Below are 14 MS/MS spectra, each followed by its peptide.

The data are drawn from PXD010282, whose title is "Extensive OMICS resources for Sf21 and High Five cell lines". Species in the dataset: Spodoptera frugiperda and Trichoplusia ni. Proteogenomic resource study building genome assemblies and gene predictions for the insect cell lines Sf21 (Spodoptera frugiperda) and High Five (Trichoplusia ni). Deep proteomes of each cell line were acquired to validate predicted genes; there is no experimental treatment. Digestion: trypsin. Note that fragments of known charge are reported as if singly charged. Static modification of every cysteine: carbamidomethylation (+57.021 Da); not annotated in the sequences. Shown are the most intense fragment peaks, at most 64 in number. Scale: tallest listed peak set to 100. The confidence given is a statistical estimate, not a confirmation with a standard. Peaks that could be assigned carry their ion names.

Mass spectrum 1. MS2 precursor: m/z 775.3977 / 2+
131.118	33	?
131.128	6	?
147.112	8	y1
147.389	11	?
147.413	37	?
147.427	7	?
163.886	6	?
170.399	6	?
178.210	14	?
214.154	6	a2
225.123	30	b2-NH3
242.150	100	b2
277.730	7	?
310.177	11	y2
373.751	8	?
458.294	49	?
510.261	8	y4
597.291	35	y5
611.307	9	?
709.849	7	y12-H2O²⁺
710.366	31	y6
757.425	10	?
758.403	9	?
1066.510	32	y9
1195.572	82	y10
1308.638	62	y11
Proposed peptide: LQIENNQLSEAYK
Confidence: 99%
Modifications: none
Calculated mass: 1548.7784 Da
Precursor error: +1.6 ppm
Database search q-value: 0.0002
Protein: CAP-Gly domain-containing linker protein 1-like isoform X1 (LOC113491690, A0A7E5V8H7)

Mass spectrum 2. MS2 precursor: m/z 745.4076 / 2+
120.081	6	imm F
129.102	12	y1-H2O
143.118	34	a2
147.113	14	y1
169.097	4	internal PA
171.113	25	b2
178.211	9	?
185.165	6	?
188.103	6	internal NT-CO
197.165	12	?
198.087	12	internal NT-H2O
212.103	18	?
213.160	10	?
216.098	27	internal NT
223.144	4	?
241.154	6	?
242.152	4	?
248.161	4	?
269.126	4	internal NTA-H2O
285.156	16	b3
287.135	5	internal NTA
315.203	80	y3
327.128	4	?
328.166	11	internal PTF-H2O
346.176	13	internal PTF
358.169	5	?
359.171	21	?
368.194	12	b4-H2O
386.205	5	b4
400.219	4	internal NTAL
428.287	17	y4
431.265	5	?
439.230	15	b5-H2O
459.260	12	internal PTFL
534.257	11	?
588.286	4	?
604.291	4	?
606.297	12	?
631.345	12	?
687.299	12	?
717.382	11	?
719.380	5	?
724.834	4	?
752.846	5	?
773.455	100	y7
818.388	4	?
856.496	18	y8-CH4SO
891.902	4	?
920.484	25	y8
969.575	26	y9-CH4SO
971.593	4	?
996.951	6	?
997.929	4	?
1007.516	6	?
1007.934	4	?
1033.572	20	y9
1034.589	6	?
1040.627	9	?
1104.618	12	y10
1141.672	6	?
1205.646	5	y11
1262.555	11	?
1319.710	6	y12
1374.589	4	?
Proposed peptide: AVNTALM[+15.9949]PTFLPAK
Confidence: 99%
Modifications: oxidation on M7
Calculated mass: 1488.8010 Da
Precursor error: -0.3 ppm
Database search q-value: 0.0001
Protein: NEDD8-activating enzyme E1 regulatory subunit (LOC113495846, A0A7E5VQM0)

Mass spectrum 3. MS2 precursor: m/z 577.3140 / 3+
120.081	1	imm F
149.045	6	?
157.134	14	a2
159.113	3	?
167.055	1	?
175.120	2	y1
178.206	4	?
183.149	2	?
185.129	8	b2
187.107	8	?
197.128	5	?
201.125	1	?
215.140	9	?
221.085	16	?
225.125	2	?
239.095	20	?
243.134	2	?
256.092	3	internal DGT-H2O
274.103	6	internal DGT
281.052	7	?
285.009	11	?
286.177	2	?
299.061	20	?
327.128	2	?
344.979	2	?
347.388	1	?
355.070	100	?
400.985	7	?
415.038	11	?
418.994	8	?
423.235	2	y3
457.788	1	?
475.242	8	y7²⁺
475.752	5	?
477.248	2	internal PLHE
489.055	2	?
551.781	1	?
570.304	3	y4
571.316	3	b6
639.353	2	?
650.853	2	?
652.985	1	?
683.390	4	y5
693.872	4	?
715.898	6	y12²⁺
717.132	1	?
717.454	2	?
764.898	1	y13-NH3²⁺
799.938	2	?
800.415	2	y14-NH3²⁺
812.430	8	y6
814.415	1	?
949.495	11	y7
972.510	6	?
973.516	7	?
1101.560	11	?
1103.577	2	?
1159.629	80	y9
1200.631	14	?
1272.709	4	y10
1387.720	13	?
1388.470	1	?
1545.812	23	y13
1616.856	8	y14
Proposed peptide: LADGTLPLHELFFTR
Confidence: 99%
Modifications: none
Calculated mass: 1728.9199 Da
Precursor error: +0.2 ppm
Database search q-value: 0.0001
Protein: DNA polymerase (LOC113500755, A0A7E5W9T5)

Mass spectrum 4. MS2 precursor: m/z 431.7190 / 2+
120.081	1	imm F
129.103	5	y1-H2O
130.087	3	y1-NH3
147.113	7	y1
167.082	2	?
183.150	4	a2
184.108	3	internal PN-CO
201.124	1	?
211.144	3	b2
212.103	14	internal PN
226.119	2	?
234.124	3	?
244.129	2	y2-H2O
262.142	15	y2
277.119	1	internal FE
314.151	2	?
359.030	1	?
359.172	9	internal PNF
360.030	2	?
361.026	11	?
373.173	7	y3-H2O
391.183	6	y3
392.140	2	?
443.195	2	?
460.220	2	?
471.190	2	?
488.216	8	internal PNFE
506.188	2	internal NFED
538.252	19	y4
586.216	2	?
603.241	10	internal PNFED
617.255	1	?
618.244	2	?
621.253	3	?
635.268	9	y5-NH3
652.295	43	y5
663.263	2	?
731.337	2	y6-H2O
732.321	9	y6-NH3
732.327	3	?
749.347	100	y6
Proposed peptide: LPNFEDK
Confidence: 99%
Modifications: none
Calculated mass: 861.4232 Da
Precursor error: +0.2 ppm
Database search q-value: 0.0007
Protein: Glycerol-3-phosphate dehydrogenase [NAD(+)] (LOC113500918, A0A7E5WB60)

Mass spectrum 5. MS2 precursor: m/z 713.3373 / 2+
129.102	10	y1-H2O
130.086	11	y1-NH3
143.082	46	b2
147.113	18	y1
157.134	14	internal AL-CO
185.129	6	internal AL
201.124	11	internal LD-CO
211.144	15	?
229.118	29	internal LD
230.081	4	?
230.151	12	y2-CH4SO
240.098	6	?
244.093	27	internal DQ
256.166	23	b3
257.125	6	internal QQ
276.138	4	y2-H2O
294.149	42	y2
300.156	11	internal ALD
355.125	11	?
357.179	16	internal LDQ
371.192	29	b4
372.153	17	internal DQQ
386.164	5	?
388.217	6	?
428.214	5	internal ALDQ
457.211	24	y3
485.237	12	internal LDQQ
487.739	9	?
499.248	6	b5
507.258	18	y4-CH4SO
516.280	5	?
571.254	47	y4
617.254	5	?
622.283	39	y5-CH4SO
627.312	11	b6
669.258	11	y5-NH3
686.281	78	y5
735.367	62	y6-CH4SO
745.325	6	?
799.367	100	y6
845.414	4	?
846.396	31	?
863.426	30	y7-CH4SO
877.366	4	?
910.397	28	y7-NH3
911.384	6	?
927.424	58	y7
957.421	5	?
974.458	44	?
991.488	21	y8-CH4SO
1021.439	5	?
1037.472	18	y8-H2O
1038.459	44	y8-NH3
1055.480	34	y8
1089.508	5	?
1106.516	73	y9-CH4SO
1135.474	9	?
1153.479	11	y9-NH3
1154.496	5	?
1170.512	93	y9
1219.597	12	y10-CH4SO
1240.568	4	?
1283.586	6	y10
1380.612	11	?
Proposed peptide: AALDQQLDNYM[+15.9949]K
Confidence: 99%
Modifications: oxidation on M11
Calculated mass: 1424.6606 Da
Precursor error: -0.4 ppm
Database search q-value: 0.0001
Protein: Chromatin target of PRMT1 protein-like (LOC113501907, A0A7E5WEB1)

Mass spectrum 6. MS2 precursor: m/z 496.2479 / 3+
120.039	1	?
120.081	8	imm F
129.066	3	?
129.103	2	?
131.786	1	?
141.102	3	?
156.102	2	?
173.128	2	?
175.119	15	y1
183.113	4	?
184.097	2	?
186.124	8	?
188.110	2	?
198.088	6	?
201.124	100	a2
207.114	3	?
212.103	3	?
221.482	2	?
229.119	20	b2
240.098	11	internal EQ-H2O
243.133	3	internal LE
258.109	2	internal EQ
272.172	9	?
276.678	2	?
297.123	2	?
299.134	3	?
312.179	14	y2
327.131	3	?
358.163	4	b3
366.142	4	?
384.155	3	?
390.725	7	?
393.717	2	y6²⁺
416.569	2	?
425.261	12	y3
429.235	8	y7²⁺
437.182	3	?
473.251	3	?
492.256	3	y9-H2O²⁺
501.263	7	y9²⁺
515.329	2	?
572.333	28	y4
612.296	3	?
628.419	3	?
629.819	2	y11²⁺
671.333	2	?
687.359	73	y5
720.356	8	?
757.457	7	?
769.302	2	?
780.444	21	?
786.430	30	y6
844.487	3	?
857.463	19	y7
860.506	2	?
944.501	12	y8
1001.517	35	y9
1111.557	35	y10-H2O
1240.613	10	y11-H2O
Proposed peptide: DLEQGSAVDFLHR
Confidence: 99%
Modifications: none
Calculated mass: 1485.7212 Da
Precursor error: +0.4 ppm
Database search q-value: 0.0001

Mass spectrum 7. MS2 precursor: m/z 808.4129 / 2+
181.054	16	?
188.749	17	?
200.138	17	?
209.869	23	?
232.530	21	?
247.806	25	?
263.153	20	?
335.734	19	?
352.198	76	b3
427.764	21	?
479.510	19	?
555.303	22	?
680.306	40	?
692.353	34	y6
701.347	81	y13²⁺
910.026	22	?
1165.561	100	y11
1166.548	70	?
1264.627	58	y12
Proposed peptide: TIHVDSSALHAAEHK
Confidence: 90%
Modifications: none
Calculated mass: 1614.8114 Da
Precursor error: -0.1 ppm
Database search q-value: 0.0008
Protein: LOW QUALITY PROTEIN: patronin-like (LOC113493110, A0A7E5VEM0)

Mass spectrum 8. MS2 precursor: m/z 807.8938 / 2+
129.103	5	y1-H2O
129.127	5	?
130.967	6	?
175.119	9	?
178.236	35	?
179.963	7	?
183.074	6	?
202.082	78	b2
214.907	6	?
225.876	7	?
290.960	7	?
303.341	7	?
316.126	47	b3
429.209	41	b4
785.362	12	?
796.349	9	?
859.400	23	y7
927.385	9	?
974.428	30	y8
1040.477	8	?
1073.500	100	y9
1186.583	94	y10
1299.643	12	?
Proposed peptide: NSNIIVDTHDDMLK
Confidence: 90%
Modifications: none
Calculated mass: 1613.7719 Da
Precursor error: +0.7 ppm
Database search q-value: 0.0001
Protein: tRNA(His) guanylyltransferase (LOC113493474, A0A7E5VG56)

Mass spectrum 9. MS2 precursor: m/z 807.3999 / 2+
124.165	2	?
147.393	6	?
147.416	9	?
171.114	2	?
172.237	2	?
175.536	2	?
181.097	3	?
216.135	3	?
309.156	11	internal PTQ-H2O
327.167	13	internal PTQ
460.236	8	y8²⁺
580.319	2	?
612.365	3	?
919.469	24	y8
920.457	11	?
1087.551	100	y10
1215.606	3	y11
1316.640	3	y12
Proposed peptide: AEPTQPAPPFSTQSR
Confidence: 90%
Modifications: none
Calculated mass: 1612.7845 Da
Precursor error: +0.4 ppm
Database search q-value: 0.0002
Protein: KAT8 regulatory NSL complex subunit 1 (LOC113505753, A0A7E5WU47)

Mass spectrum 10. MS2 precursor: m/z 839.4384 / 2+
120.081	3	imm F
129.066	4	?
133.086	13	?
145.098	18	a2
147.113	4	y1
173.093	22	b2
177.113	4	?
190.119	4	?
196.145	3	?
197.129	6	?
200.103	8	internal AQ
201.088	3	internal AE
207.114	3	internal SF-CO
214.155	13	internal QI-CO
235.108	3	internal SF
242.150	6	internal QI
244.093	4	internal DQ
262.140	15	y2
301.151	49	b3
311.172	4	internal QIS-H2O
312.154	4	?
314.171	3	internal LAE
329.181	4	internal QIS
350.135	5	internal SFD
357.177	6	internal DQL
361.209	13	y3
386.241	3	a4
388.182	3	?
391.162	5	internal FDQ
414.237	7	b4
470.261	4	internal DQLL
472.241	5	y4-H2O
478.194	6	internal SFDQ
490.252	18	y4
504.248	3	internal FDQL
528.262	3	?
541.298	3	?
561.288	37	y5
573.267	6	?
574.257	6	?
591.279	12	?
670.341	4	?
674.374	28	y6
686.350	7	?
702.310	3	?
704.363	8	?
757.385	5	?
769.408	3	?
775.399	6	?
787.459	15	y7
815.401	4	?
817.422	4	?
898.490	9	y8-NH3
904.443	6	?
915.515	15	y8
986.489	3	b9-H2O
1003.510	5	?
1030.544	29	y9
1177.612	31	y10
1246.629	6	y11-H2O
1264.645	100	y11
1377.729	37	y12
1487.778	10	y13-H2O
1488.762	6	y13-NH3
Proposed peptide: TAQISFDQLLAEVDK
Confidence: 99%
Modifications: none
Calculated mass: 1676.8621 Da
Precursor error: +0.1 ppm
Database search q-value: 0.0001
Protein: Probable arginine--tRNA ligase, cytoplasmic (LOC113497820, A0A7E5VYG1)

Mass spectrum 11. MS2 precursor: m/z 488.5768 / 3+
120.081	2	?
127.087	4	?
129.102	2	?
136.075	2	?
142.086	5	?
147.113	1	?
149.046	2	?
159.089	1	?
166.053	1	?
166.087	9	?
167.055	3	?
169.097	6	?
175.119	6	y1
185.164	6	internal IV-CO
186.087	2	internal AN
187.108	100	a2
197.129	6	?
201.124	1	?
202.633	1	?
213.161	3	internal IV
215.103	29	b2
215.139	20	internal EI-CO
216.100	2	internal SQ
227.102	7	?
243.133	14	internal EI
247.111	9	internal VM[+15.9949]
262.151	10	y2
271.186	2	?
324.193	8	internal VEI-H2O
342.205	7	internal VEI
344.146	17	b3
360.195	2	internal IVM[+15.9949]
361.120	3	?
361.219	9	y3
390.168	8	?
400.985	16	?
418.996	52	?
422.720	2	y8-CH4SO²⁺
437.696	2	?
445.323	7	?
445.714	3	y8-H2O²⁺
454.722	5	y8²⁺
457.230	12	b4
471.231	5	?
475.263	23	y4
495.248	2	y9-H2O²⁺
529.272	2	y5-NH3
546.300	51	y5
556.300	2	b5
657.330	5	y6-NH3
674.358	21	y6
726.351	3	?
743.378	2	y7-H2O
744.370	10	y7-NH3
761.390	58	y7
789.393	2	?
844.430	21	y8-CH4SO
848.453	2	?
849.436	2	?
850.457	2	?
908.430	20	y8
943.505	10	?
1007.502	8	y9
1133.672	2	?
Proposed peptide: DVEIVM[+15.9949]SQANVSR
Confidence: 99%
Modifications: oxidation on M6
Calculated mass: 1462.7086 Da
Precursor error: -0.0 ppm
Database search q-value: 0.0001

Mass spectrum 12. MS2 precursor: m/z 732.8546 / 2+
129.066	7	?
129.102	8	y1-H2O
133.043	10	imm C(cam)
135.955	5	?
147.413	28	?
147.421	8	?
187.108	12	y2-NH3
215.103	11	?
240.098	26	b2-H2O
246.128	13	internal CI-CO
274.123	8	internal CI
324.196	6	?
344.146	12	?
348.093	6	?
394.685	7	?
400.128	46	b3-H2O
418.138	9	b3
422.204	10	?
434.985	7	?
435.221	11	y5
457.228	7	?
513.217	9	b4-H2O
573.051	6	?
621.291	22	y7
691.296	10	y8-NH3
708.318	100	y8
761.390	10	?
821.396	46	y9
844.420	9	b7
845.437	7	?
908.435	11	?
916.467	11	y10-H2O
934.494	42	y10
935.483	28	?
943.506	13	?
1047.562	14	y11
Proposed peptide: EQCILISGESGSGK
Confidence: 90%
Modifications: only the fixed ones
Calculated mass: 1463.6926 Da
Precursor error: +1.4 ppm
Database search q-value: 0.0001

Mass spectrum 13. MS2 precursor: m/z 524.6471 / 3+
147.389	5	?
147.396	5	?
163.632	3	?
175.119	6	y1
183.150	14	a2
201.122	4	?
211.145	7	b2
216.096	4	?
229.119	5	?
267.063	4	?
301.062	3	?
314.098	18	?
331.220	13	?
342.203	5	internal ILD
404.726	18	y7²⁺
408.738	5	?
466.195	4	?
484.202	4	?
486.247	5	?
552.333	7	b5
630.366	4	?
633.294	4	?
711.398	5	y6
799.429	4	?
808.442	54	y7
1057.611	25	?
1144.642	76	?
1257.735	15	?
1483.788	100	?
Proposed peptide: IPILDIVPTGIHQR
Confidence: 90%
Modifications: none
Calculated mass: 1570.9195 Da
Precursor error: -0.0 ppm
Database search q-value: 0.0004

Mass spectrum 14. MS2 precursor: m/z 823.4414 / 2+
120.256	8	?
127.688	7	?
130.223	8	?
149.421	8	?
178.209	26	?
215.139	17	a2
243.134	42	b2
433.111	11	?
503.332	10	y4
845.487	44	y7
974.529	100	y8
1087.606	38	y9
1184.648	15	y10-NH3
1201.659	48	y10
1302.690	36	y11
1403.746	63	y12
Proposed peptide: IETTNLENVESIRK
Confidence: 99%
Modifications: none
Calculated mass: 1644.8683 Da
Precursor error: -0.0 ppm
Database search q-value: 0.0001
Protein: Nesprin-1-like isoform X1 (LOC113497210, A0A7E5VVT2)